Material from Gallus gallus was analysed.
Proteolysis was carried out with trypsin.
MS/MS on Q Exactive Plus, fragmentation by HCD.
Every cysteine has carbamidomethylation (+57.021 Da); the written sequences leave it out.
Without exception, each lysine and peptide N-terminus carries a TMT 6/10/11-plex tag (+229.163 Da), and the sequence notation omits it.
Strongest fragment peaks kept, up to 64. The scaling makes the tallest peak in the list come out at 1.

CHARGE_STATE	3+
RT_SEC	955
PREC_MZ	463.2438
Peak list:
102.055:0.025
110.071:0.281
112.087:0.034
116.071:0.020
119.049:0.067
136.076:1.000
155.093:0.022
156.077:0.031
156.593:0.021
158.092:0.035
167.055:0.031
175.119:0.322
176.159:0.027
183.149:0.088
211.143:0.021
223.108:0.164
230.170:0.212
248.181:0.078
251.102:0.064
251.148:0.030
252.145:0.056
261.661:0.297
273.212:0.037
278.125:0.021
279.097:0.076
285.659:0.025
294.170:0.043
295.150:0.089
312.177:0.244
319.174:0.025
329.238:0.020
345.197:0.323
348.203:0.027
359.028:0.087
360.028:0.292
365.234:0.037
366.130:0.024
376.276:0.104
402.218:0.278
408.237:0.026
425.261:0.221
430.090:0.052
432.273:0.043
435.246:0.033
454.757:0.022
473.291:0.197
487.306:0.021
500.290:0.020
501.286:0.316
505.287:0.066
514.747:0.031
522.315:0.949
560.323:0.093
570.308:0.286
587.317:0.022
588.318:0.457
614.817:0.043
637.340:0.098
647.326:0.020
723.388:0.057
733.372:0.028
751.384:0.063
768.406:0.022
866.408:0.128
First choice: N[Deamidated]GVSYDPLHR (high)
Mods: deamidation on N1
Chemical formula: C58[13C]4H95N16[15N]O19
Theoretical neutral mass: 1386.7095 Da
Precursor mass error: +0.1 ppm
Matched intensity: 84%
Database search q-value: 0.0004
Order not fixed by the main ion series: none
Assigned peaks: 175.119 -> y1+ +R; 312.177 -> y2+ +H; 156.593 -> y2++; 425.261 -> y3+ +L; 522.315 -> y4+ +P; 261.661 -> y4++; 637.340 -> y5+ +D; 319.174 -> y5++; 345.197 -> b1+ +N[Deamidated]; 402.218 -> b2+ +G; 501.286 -> b3+ +V; 588.318 -> b4+ +S; 751.384 -> b5+ +Y; 866.408 -> b6+ +D; 158.092 -> y1-NH3+; 294.170 -> y2-H2O+; 295.150 -> y2-NH3+; 408.237 -> y3-NH3+; 505.287 -> y4-NH3+; 570.308 -> b4-H2O+; 733.372 -> b5-H2O+; 473.291 -> a3+; 560.323 -> a4+; 723.388 -> a5+; 183.149 -> internal PL-CO; 211.143 -> internal PL; 223.108 -> internal SY-CO; 251.102 -> internal SY; 251.148 -> internal LH; 279.097 -> internal YD; 348.203 -> internal PLH; 366.130 -> internal SYD; 110.071 -> Imm-H; 112.087 -> Imm-R-NH3; 136.076 -> Imm-Y; 230.170 -> intact tag